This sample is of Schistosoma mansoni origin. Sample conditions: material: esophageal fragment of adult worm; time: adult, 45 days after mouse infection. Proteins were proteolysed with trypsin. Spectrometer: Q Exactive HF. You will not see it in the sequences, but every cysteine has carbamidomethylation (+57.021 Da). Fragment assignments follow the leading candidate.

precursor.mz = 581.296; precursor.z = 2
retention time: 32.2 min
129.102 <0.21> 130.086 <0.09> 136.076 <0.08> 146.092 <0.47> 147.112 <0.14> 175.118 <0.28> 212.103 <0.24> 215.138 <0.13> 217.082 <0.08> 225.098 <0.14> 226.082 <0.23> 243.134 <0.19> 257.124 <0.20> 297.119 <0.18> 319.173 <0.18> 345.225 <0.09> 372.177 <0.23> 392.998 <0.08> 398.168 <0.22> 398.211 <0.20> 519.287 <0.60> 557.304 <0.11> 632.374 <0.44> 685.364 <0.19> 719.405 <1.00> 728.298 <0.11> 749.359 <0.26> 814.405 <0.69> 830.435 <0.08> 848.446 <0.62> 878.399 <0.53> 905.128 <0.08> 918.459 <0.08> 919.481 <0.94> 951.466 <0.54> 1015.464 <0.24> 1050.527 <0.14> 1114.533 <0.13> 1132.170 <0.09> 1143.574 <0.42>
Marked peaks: 175.118 y1, 319.173 y3, 519.287 y5, 632.374 y6, 719.405 y7, 848.446 y8, 919.481 y9, 830.435 y8-H2O, 225.098 b2-H2O, 226.082 b2-NH3, 297.119 b3-NH3, 217.082 internal ES
ID: QNAESLSIGSR (99%)
Modifications: none | Chemical formula: C46H80N16O19 | Bond coverage: 7 of 10 | Taxon: Schistosoma mansoni | Order taken from the database: Q1-N2, S7-I8, G9-S10